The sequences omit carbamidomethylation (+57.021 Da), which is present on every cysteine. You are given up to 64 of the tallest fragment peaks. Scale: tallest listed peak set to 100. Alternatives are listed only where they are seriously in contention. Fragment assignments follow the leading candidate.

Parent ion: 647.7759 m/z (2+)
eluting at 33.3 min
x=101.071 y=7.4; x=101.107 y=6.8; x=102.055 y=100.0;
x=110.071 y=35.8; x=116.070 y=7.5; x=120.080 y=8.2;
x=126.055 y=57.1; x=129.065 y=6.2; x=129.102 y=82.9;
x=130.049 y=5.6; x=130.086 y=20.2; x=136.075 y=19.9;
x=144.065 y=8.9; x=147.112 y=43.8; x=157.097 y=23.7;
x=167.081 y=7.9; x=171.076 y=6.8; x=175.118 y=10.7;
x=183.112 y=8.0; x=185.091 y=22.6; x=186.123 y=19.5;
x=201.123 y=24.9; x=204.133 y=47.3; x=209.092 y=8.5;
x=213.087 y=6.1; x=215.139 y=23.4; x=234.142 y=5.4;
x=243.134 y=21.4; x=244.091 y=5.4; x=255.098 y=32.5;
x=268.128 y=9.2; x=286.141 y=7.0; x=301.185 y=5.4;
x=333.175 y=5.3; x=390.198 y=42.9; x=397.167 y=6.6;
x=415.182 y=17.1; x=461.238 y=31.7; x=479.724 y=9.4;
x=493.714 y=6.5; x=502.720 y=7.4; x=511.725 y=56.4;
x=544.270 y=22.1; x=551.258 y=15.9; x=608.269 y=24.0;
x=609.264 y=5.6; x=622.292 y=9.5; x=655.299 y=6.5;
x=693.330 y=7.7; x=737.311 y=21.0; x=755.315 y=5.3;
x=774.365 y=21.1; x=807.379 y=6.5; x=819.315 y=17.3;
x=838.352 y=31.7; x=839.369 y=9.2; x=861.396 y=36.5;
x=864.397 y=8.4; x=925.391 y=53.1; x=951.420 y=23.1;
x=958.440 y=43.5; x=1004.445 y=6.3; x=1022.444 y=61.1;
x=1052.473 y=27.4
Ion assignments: y1 at 147.112, y2 at 204.133, y3 at 333.175, y4 at 390.198, y5 at 461.238, y6 at 608.269, y7 at 737.311, y8 at 838.352, y9 at 925.391, y10 at 1022.444, y10++ at 511.725, b1 at 144.065, y1-H2O at 129.102, y1-NH3 at 130.086, y2-H2O at 186.123, y6-CH4SO at 544.270, y8-CH4SO at 774.365, y9-CH4SO at 861.396, y10-CH4SO at 958.440, y10-CH4SO++ at 479.724, y10-H2O++ at 502.720, b2-H2O at 255.098, a1 at 116.070, internal GEG at 244.091, internal PST-H2O at 268.128, internal PST at 286.141, internal EPST at 415.182, imm K at 101.107, imm E at 102.055
Top hit: [Acetyl]-TEPSTEM[Oxidation]AGEGK
Confidence in the match: 99%
PTMs: acetylation on the N-terminus and oxidation on M7; Formula: C51H83N13O24S; Bonds covered: 11 of 11; Organism: Mytilus edulis

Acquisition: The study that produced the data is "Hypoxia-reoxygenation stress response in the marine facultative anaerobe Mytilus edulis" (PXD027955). Species of origin: Mytilus edulis. Recorded for this sample: material: digestive gland mitochondria; extract: phosphoprotein enrichment; treatment: normoxic control. Proteins were cut into peptides with trypsin. Recorded on Q Exactive.